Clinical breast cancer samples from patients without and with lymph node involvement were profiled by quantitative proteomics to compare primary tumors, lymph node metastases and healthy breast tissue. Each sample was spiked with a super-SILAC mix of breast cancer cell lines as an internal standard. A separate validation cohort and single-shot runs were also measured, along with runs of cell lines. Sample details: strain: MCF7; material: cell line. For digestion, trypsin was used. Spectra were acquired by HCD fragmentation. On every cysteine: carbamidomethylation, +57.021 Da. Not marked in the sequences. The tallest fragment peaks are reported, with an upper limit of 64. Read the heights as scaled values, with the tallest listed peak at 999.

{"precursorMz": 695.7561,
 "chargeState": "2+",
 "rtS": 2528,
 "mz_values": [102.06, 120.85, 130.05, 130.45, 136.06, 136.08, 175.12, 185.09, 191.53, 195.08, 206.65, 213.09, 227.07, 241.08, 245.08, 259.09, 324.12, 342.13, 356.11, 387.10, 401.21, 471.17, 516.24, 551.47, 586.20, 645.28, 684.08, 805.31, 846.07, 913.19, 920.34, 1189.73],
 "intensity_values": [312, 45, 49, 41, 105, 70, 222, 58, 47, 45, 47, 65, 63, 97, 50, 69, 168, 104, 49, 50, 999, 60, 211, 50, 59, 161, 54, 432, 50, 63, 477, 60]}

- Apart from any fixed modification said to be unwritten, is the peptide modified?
  Yes, it is modified: cyclisation to pyroglutamate on the N-terminus.

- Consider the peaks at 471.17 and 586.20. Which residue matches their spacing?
  A residue mass of 115.03, that of aspartate (D), matches the observed gap of 115.03.

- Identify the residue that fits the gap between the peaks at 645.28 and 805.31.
  The difference is 160.03, which corresponds to cysteine (C) with carbamidomethylation, residue mass 160.03.

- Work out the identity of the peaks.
  * 102.06 = immonium E
* 175.12 = y1
* 185.09 = a2
* 195.08 = b2-H2O
* 213.09 = b2
* 227.07 = int(ED-H2O)
* 241.08 = int(EE-H2O)
* 245.08 = int(ED)
* 259.09 = int(EE)
* 324.12 = b3-H2O
* 342.13 = b3
* 401.21 = y3
* 471.17 = b4
* 516.24 = y4
* 586.20 = b5
* 645.28 = y5
* 805.31 = y6
* 920.34 = y7

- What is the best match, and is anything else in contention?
  (pyro)-QTEEDCEDPER
Match probability: 99%

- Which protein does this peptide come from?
  Nuclear exosome regulator NRDE2 (NRDE2, Q9H7Z3), residues 603 to 613.

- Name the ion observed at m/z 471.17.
  Ion: b4. m/z: 471.17. Corresponds to the first 4 residues (QTEE), charge 1+.